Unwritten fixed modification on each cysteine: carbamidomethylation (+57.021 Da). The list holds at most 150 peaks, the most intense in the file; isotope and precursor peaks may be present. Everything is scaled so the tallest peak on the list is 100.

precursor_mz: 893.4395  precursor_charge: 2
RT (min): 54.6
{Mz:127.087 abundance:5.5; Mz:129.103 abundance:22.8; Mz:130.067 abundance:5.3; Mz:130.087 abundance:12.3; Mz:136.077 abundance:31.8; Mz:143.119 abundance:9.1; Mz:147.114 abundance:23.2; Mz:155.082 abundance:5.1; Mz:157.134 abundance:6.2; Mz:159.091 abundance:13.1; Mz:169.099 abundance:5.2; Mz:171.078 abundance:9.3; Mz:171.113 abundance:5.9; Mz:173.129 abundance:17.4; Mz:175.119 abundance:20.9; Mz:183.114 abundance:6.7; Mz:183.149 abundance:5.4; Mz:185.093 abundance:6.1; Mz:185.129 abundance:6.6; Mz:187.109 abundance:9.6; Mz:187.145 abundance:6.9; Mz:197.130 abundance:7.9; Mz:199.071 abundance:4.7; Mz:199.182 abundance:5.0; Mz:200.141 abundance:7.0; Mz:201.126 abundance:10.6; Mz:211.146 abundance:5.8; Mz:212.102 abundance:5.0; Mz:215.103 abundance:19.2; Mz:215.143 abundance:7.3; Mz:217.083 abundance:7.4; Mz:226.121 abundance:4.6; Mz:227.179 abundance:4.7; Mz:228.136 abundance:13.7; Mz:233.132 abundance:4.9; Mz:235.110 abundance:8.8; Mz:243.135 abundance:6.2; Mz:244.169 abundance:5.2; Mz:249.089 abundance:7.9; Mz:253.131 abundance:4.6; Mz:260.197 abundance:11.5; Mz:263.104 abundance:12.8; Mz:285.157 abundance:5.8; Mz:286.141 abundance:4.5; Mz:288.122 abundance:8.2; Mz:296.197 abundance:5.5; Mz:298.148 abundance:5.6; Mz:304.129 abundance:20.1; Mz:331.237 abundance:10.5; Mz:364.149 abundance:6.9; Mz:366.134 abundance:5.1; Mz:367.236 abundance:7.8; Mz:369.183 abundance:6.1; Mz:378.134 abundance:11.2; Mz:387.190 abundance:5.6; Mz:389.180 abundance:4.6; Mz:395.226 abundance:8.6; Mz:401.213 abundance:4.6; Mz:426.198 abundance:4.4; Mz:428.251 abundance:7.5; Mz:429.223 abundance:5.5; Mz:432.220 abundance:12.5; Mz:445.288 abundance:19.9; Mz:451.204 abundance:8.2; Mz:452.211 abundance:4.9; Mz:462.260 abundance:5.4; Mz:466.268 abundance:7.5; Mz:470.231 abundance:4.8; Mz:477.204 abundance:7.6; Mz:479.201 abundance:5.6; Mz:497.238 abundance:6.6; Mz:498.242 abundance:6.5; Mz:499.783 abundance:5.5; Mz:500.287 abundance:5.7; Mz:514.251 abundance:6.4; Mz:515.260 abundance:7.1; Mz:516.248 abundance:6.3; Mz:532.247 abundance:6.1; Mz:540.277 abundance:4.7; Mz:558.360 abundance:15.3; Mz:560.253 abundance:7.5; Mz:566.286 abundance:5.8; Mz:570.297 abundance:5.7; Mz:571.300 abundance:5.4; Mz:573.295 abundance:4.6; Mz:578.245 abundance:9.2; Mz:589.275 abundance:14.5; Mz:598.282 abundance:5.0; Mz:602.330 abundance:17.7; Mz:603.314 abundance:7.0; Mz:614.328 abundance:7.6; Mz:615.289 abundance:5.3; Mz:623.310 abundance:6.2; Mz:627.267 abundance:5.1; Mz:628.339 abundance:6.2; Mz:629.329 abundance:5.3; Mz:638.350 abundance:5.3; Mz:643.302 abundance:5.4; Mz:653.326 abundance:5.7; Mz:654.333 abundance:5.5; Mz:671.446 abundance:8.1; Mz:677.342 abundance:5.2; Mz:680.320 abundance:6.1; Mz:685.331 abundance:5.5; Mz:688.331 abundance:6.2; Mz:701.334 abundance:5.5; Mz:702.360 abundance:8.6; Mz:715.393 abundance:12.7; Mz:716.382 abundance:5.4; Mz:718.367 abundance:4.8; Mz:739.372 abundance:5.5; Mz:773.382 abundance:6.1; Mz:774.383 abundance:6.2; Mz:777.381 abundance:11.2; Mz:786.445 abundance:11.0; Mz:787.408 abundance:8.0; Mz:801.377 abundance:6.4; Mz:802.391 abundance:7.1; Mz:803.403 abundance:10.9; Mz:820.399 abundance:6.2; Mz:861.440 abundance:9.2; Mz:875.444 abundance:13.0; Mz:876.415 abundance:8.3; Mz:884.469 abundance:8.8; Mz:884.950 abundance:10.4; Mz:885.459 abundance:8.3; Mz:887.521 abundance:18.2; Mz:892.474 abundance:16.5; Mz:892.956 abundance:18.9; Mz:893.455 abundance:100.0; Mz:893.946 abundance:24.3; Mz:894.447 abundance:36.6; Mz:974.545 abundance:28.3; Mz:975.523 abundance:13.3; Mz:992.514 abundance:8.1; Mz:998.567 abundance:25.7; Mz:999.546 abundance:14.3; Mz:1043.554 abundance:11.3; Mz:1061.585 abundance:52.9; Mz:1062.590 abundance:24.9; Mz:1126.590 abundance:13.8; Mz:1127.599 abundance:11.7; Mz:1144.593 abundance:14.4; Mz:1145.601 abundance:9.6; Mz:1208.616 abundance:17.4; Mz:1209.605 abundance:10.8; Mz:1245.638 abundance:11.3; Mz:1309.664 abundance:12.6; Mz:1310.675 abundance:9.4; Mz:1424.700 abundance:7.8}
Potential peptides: {"VDFN(deam)TM(ox)SSTDLLNALK": 0.99}
Mods: deamidation on N4 and oxidation on M6
Elemental formula: C76H124N18O29S
Theoretical neutral mass: 1784.8502 Da
Error: +8.0 ppm
Explained intensity: 24%
Stretches of unproven order: V1-D2, T9-D10, L12-N13
Fragment matches: [(147.114, "y1+"), (260.197, "y2+"), (331.237, "y3+"), (558.360, "y5+"), (671.446, "y6+"), (887.521, "y8+"), (974.545, "y9+"), (1061.585, "y10+"), (1208.616, "y11+"), (1309.664, "y12+"), (1424.700, "y13+"), (215.103, "b2+"), (477.204, "b4+"), (578.245, "b5+"), (129.103, "y1-H2O+"), (130.087, "y1-NH3+"), (428.251, "y4-NH3+"), (1043.554, "y10-H2O+"), (777.381, "y14-H2O++"), (187.109, "a2+"), (861.440, "precursor-CH4SO++"), (364.149, "internal FN(deam)T"), (1062.590, "y10+ 13C"), (1310.675, "y12+ 13C")]

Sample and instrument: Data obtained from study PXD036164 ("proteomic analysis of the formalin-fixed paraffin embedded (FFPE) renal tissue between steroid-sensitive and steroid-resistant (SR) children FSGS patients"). The sample material stems from Homo sapiens. Enzyme used for proteolysis: trypsin. The fragmentation method was HCD, and the measurements were made on Q Exactive HF.